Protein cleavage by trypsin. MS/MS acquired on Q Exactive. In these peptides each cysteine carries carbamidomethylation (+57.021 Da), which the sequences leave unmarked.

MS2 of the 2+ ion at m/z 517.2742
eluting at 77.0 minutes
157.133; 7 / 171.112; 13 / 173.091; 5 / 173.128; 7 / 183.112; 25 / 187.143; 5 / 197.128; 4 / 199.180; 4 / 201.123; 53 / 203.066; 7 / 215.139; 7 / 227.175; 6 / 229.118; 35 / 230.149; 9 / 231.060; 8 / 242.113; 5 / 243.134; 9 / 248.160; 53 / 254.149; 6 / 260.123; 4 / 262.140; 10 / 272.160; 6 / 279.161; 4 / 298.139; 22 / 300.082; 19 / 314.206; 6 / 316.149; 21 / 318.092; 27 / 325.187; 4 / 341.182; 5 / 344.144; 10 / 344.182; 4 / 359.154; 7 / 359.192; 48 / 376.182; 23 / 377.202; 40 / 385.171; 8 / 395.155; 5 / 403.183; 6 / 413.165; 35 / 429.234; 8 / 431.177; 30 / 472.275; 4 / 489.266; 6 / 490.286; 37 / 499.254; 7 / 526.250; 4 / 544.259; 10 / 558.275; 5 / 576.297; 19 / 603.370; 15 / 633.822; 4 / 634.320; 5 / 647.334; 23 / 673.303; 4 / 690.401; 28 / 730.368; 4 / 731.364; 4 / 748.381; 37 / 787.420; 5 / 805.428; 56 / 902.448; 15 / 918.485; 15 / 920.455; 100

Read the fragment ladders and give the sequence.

With a charge of 2+, the precursor at m/z 517.2742 amounts to 1032.534 Da as a neutral molecule.

Starting from water plus a proton (19.018), the y series reads from the C-terminus:
y2 248.160: +229.142 = possibly K + T (order not shown)
y3 377.202: +129.042 = E
y4 490.286: +113.084 = L/I
y5 603.370: +113.084 = L/I
y6 690.401: +87.031 = S
y7 805.428: +115.027 = D
y8 920.455: +115.027 = D
MH+ exceeds the last y ion by 113.09, corresponding to L/I

Start at 1.007 (a proton) and follow the b series from the N-terminus:
b2 229.118: +228.111 = possibly D + L/I, or E + V, or M + P (order not shown)
b3 344.144: +115.026 = D
b4 431.177: +87.033 = S
b5 544.259: +113.082 = L/I

The steps fix LDDSLLE{229.142}, where a mass stands for residues that they leave open. Any L could be I.

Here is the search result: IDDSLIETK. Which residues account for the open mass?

TK weighs 229.143, for the gap of 229.142.
Whole peptide: calculated 1032.534 Da, measured 1032.534.

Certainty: very strong
Ion assignments:
- LI-CO internal, 199.18
- a2, 201.12
- DS internal, 203.07
- IE-CO internal, 215.14
- LI internal, 227.18
- b2, 229.12
- y2-H2O, 230.15
- DD internal, 231.06
- IE internal, 243.13
- y2, 248.16
- DDS-H2O internal, 300.08
- SLI internal, 314.21
- a3, 316.15
- DDS internal, 318.09
- b3, 344.14
- IET internal, 344.18
- y3-H2O, 359.19
- y3, 377.20
- a4, 403.18
- b4-H2O, 413.17
- DSLI internal, 429.23
- b4, 431.18
- y4-H2O, 472.28
- y4, 490.29
- b5-H2O, 526.25
- b5, 544.26
- y5, 603.37
- y6, 690.40
- y7-H2O, 787.42
- y7, 805.43
- y8-H2O, 902.45
- y8, 920.46
Likely interfering peptide: LGITASINDK (2+, m/z 516.29): b2 171.11, y2 262.14, y3 376.18, y4 489.27, y5 576.30, y6 647.33, y7 748.38, y9 918.49